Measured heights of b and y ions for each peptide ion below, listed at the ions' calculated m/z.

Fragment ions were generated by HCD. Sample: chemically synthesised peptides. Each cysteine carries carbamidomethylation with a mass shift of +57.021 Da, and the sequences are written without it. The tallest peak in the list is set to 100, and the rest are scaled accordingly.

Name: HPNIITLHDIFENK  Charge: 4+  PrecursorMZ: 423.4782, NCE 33
- 147.113, 100 (y1)
- 235.119, 30 (b2)
- 261.156, 35 (y2)
- 349.162, 32 (b3)
- 390.198, 4 (y3)
- 451.722, 38 (y7++)
- 462.246, 52 (b4)
- 537.267, 11 (y4)
- 558.788, 15 (y9++)
- 575.330, 3 (b5)
- 615.330, 5 (y10++)
- 650.351, 7 (y5)
- 651.354, 4 (b11++)
- 765.378, 14 (y6)
- 902.437, 12 (y7)

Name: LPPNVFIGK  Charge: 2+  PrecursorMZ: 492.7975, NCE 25
- 147.113, 1 (y1)
- 204.134, 2 (y2)
- 211.144, 22 (b2)
- 308.197, 1 (b3)
- 317.218, 1 (y3)
- 387.729, 8 (y7++)
- 422.240, 1 (b4)
- 436.255, 100 (y8++)
- 464.287, 2 (y4)
- 521.308, 1 (b5)
- 563.355, 1 (y5)
- 668.377, 2 (b6)
- 677.398, 2 (y6)
- 774.451, 74 (y7)
- 781.461, 1 (b7)
- 838.482, 1 (b8)
- 871.504, 6 (y8)

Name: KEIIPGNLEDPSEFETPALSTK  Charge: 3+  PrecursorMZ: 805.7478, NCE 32
- 147.113, 11 (y1)
- 248.160, 12 (y2)
- 258.145, 29 (b2)
- 308.687, 9 (y6++)
- 335.193, 38 (y3)
- 359.211, 1 (y7++)
- 371.229, 37 (b3)
- 433.261, 1 (b8++)
- 448.277, 16 (y4)
- 484.313, 93 (b4)
- 519.314, 7 (y5)
- 581.366, 4 (b5)
- 616.366, 100 (y6)
- 638.387, 5 (b6)
- 653.830, 21 (y12++)
- 711.859, 2 (b13++)
- 717.414, 52 (y7)
- 752.430, 24 (b7)
- 846.457, 38 (y8)
- 865.514, 8 (b8)
- 948.965, 2 (b17++)
- 966.465, 7 (y18++)
- 993.525, 43 (y9)
- 994.557, 30 (b9)
- 1109.584, 34 (b10)
- 1122.568, 13 (y10)
- 1209.600, 15 (y11)
- 1293.668, 3 (b12)
- 1306.652, 27 (y12)
- 1421.679, 8 (y13)
- 1422.711, 11 (b13)
- 1550.722, 2 (y14)

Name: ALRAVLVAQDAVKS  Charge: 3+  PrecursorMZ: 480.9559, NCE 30
- 106.050, 7 (y1)
- 185.128, 3 (b2)
- 234.145, 28 (y2)
- 256.171, 3 (b5++)
- 312.713, 6 (b6++)
- 324.172, 4 (y6++)
- 333.213, 6 (y3)
- 341.230, 2 (b3)
- 359.690, 3 (y7++)
- 362.247, 5 (b7++)
- 397.766, 2 (b8++)
- 404.250, 10 (y4)
- 409.224, 1 (y8++)
- 412.267, 3 (b4)
- 511.335, 33 (b5)
- 519.277, 25 (y5)
- 624.419, 100 (b6)
- 628.870, 1 (y12++)
- 647.336, 18 (y6)
- 718.373, 39 (y7)
- 723.488, 48 (b7)
- 794.525, 16 (b8)
- 817.441, 10 (y8)
- 930.525, 1 (y9)
- 1108.647, 2 (b11)

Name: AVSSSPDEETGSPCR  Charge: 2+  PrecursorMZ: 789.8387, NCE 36
- 171.113, 42 (b2)
- 175.119, 12 (y1)
- 258.145, 16 (b3)
- 432.202, 27 (y3)
- 519.234, 8 (y4)
- 574.238, 25 (y10++)
- 576.256, 28 (y5)
- 677.304, 45 (y6)
- 806.346, 25 (y7)
- 935.389, 48 (y8)
- 1050.416, 25 (y9)
- 1147.468, 100 (y10)
- 1147.475, 100 (b12)
- 1234.500, 25 (y11)
- 1321.532, 13 (y12)
- 1408.564, 26 (y13)

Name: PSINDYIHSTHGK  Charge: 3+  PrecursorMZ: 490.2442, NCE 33
- 147.113, 21 (y1)
- 185.092, 49 (b2)
- 204.134, 42 (y2)
- 298.176, 5 (b3)
- 333.670, 47 (y6++)
- 341.193, 27 (y3)
- 390.212, 9 (y7++)
- 412.219, 9 (b4)
- 442.241, 17 (y4)
- 470.730, 6 (b8++)
- 471.743, 22 (y8++)
- 514.246, 5 (b9++)
- 527.246, 47 (b5)
- 529.273, 81 (y5)
- 586.278, 61 (y10++)
- 633.299, 5 (b11++)
- 642.820, 38 (y11++)
- 666.332, 100 (y6)
- 686.336, 78 (y12++)
- 690.309, 14 (b6)
- 779.416, 28 (y7)
- 803.393, 6 (b7)
- 942.479, 16 (y8)
- 1057.506, 15 (y9)
- 1171.549, 19 (y10)

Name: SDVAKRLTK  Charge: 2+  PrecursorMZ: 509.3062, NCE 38
- 147.113, 69 (y1)
- 203.066, 43 (b2)
- 248.160, 9 (y2)
- 302.135, 14 (b3)
- 358.742, 15 (y6++)
- 373.172, 6 (b4)
- 408.277, 30 (y7++)
- 465.790, 13 (y8++)
- 517.346, 27 (y4)
- 645.441, 79 (y5)
- 657.368, 8 (b6)
- 716.478, 100 (y6)
- 770.452, 6 (b7)
- 815.546, 27 (y7)
- 871.500, 6 (b8)

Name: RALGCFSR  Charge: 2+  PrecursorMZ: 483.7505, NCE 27
- 175.119, 70 (y1)
- 228.146, 7 (b2)
- 262.151, 4 (y2)
- 279.644, 3 (b5++)
- 341.230, 10 (b3)
- 353.179, 2 (b6++)
- 396.695, 7 (b7++)
- 398.251, 9 (b4)
- 409.219, 7 (y3)
- 558.282, 46 (b5)
- 569.250, 3 (y4)
- 626.271, 22 (y5)
- 705.350, 55 (b6)
- 739.356, 41 (y6)
- 792.382, 61 (b7)
- 810.393, 100 (y7)

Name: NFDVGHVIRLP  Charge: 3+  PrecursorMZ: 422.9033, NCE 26
- 367.737, 37 (y6++)
- 396.248, 100 (y7++)
- 445.782, 66 (y8++)
- 498.340, 40 (y4)
- 503.296, 99 (y9++)
- 576.830, 38 (y10++)
- 597.408, 31 (y5)

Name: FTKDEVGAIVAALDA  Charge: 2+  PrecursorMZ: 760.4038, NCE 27
- 205.082, 37 (y2)
- 318.166, 25 (y3)
- 389.203, 11 (y4)
- 424.711, 7 (b8++)
- 460.240, 19 (y5)
- 481.253, 45 (b9++)
- 492.245, 3 (b4)
- 530.787, 76 (b10++)
- 559.309, 15 (y6)
- 566.306, 100 (b11++)
- 601.824, 48 (b12++)
- 621.288, 8 (b5)
- 658.366, 6 (b13++)
- 672.393, 5 (y7)
- 715.880, 15 (b14++)
- 720.356, 21 (b6)
- 777.378, 5 (b7)
- 848.415, 35 (b8)
- 961.499, 63 (b9)
- 1060.567, 41 (b10)
- 1131.604, 26 (b11)
- 1202.642, 46 (b12)
- 1315.726, 6 (b13)

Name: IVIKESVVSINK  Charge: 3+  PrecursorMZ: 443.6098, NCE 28
- 147.113, 13 (y1)
- 187.624, 1 (y3++)
- 213.160, 60 (b2)
- 231.140, 6 (y4++)
- 261.156, 55 (y2)
- 280.674, 17 (y5++)
- 292.194, 1 (b5++)
- 326.244, 3 (b3)
- 330.208, 1 (y6++)
- 335.710, 3 (b6++)
- 374.240, 18 (y3)
- 385.245, 2 (b7++)
- 434.779, 1 (b8++)
- 454.339, 2 (b4)
- 461.272, 100 (y4)
- 478.295, 1 (b9++)
- 502.293, 52 (y9++)
- 558.835, 64 (y10++)
- 560.340, 52 (y5)
- 583.381, 3 (b5)
- 608.369, 32 (y11++)
- 659.409, 4 (y6)
- 670.413, 15 (b6)
- 746.441, 11 (y7)
- 769.482, 17 (b7)
- 868.550, 1 (b8)
- 875.483, 29 (y8)
- 955.582, 1 (b9)
- 1003.578, 8 (y9)
- 1116.662, 1 (y10)

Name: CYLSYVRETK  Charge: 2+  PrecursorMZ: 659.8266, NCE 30
- 147.113, 11 (y1)
- 248.160, 14 (y2)
- 324.101, 74 (b2)
- 377.203, 1 (y3)
- 437.185, 27 (b3)
- 441.738, 1 (y7++)
- 498.280, 9 (y8++)
- 524.217, 4 (b4)
- 533.304, 11 (y4)
- 536.250, 1 (b8++)
- 579.811, 7 (y9++)
- 586.774, 1 (b9++)
- 632.373, 18 (y5)
- 795.436, 28 (y6)
- 882.468, 100 (y7)
- 942.450, 3 (b7)
- 995.552, 94 (y8)
- 1071.493, 11 (b8)
- 1158.615, 9 (y9)
- 1172.541, 6 (b9)

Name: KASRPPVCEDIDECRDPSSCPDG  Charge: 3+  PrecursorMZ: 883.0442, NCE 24
- 200.139, 3 (b2)
- 288.119, 100 (y3)
- 448.150, 14 (y4)
- 513.263, 4 (b9++)
- 570.777, 13 (b10++)
- 627.319, 13 (b11++)
- 684.832, 11 (b12++)
- 719.266, 11 (y7)
- 749.354, 6 (b13++)
- 907.420, 6 (b15++)
- 964.933, 35 (b16++)
- 1056.975, 14 (b18++)
- 1100.491, 18 (b19++)
- 1102.930, 4 (y19++)
- 1180.507, 46 (b20++)
- 1180.981, 42 (y20++)
- 1260.015, 5 (y22++)